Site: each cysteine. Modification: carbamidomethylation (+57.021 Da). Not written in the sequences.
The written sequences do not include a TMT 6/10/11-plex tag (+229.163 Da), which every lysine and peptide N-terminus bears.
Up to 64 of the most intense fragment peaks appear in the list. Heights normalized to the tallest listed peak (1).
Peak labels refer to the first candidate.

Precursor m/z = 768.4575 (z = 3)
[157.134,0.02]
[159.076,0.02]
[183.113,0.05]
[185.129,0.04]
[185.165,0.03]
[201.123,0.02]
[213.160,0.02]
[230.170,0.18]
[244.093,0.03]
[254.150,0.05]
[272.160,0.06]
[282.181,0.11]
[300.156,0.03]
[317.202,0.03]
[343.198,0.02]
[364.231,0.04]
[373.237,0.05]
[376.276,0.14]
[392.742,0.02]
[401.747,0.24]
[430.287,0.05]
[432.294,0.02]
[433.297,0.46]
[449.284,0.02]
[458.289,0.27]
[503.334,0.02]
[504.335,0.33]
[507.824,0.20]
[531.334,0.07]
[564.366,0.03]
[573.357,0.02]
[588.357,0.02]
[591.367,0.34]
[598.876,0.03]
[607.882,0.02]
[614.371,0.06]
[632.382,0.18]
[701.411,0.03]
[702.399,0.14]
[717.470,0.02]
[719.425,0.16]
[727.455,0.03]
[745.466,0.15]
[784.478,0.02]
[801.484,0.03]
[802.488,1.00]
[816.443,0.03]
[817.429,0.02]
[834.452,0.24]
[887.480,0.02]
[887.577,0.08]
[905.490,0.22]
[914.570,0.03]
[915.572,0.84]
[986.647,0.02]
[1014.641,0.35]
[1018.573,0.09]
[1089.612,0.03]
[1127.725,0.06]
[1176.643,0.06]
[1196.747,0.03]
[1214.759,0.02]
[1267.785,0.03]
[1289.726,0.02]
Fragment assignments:
| m/z | ion |
|---|---|
| 157.134 | internal AL-CO |
| 159.076 | internal SA |
| 183.113 | internal IS-H2O |
| 185.129 | internal AL |
| 185.165 | internal LV-CO |
| 201.123 | internal IS |
| 213.160 | internal LV |
| 230.170 | cleaved tag |
| 244.093 | internal DQ |
| 254.150 | internal TLG-H2O |
| 272.160 | internal TLG |
| 300.156 | internal LAD |
| 317.202 | b1 |
| 343.198 | internal SALA |
| 376.276 | y1 |
| 430.287 | b2 |
| 433.297 | y2 |
| 503.334 | a3 |
| 504.335 | y3 |
| 531.334 | b3 |
| 573.357 | y4-H2O |
| 591.367 | y4 |
| 614.371 | b4-H2O |
| 632.382 | b4 |
| 701.411 | y5-H2O |
| 702.399 | y5-NH3 |
| 717.470 | a5 |
| 719.425 | y5 |
| 727.455 | b5-H2O |
| 745.466 | b5 |
| 784.478 | b6-H2O |
| 802.488 | b6 |
| 816.443 | y6-H2O |
| 817.429 | y6-NH3 |
| 834.452 | y6 |
| 887.480 | y7-H2O |
| 887.577 | a7 |
| 905.490 | y7 |
| 915.572 | b7 |
| 986.647 | a8 |
| 1014.641 | b8 |
| 1018.573 | y8 |
| 1089.612 | y9 |
| 1127.725 | b9 |
| 1176.643 | y10 |
| 1196.747 | b10-H2O |
| 1214.759 | b10 |
| 1267.785 | b11-H2O |
| 1289.726 | y11 |
Proposed peptide: SLTTLGLVISALADQSAGK 0.99
Modifications: only the fixed ones
Formula: C96[13C]8H181N23[15N]2O32
Mass error: -0.3 ppm
Explained intensity: 84%
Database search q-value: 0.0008
Protein: Kinesin-like protein KIF13B (KIF13B, Q9NQT8)
Protein positions: 279-297
Stretches of unproven order: none

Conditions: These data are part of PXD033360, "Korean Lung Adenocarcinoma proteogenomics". Sample origin: Homo sapiens. Recorded for this sample: material: lung tissue; clinical group: never-smoker lung adenocarcinoma without EGFR or ALK alteration; extract: tryptic peptides, high-pH reversed-phase fraction, global proteome; fraction: 7. Proteins were subjected to digestion with trypsin. Run on Q Exactive, fragmented with HCD.